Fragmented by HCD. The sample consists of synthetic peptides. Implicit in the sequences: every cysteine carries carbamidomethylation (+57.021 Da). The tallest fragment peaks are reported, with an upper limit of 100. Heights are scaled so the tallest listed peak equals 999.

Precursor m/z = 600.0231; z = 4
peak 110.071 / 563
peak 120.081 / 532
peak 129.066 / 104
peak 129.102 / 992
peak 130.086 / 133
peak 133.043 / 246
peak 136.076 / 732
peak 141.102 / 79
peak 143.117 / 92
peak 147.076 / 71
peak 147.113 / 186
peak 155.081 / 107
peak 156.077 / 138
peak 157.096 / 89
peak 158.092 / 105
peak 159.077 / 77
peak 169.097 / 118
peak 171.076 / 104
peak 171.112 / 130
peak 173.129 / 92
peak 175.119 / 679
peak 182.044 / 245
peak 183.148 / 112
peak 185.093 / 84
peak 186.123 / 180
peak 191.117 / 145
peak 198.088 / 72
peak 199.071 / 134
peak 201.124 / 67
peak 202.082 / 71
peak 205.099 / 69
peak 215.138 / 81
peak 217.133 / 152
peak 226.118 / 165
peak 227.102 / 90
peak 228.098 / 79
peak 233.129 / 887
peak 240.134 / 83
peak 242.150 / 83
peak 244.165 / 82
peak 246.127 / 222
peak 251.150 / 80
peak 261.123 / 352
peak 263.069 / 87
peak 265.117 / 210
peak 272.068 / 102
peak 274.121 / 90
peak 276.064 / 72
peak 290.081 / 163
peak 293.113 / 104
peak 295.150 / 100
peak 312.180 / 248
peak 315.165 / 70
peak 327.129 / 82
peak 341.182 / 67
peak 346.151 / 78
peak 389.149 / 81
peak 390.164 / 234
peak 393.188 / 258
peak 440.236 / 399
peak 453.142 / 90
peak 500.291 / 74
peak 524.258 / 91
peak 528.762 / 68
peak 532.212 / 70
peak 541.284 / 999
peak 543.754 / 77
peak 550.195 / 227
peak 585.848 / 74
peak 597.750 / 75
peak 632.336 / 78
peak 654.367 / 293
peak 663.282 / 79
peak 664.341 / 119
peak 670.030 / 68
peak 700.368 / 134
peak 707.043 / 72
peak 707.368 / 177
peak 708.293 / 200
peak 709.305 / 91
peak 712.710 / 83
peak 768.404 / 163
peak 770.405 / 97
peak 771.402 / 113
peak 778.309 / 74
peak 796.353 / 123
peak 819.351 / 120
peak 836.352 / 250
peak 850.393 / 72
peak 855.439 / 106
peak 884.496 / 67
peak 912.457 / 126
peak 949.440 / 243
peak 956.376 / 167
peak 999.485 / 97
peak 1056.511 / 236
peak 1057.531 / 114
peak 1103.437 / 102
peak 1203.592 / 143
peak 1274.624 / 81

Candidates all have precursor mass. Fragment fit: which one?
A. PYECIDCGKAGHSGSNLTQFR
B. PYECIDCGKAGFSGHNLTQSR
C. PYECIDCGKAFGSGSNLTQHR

Result: C, PYECIDCGKAFGSGSNLTQHR. A count of matched b and y ions gives 9 for A, 12 for B and 19 for C.

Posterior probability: 0.99
Matched peaks:
mz,ion
541.284,y4+
233.129,a2+
136.076,immonium Y
175.119,y1+
110.071,immonium H
120.081,immonium F
440.236,y3+
261.123,b2+
654.367,y5+
312.180,y2+
133.043,immonium C(cam)
1056.511,y10+
390.164,b3+
550.195,b4+
246.127,internal CI-CO
265.117,internal YE-CO
186.123,internal GK
290.081,internal EC
768.404,y6+
1203.592,y11+
912.457,y8+
855.439,y7+
158.092,y1-NH3+
293.113,internal YE
272.068,internal EC-H2O
295.150,y2-NH3+
999.485,y9+
524.258,y4-NH3+
453.142,internal YEC
274.121,internal CI
1274.624,y12+
389.149,internal CID
215.138,internal LT
663.282,b5+
346.151,internal CGK
597.750,b10++
778.309,b6+
276.064,internal DC
202.082,internal SN
315.165,internal SNL
528.762,y10++